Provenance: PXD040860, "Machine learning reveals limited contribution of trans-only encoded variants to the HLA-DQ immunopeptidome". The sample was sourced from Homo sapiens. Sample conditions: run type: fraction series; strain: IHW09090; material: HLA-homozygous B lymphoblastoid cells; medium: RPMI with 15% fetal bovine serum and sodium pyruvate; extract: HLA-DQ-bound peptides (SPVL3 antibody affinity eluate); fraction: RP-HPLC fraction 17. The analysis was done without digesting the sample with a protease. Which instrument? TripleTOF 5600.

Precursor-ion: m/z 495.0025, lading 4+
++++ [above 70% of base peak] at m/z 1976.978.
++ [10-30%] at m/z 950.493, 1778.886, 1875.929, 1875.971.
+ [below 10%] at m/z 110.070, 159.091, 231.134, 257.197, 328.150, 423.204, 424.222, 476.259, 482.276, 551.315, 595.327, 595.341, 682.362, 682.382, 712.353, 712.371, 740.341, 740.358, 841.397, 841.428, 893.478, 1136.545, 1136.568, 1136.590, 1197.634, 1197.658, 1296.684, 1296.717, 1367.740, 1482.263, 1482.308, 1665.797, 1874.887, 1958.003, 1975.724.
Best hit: TPIRDEEWGGHSPRSPR (90%)
Calculated monoisotopic mass: 1975.9613 Da | Precursor error: +9.9 ppm | Intensity explained: 62% | Cleavages seen: 7 of 16 | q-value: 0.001 | From protein: Lipolysis-stimulated lipoprotein receptor (LSR, Q86X29) | Location: 453-469 | Measured neutral mass: 1975.981 Da | Order not shown by the fragments: R4-E6, G10-R17
Fragment matches: 110.070: imm. H, 159.091: imm. W, 482.276: PIRD internal, 595.327: y5-NH3, 682.362: y6-NH3, 712.371: b6, 740.358: PIRDEE internal, 841.397: b7, 893.478: y8, 950.493: y9, 1136.568: y10, 1665.797: y14, 1778.886: y15, 1875.929: y16, 1976.978: precursor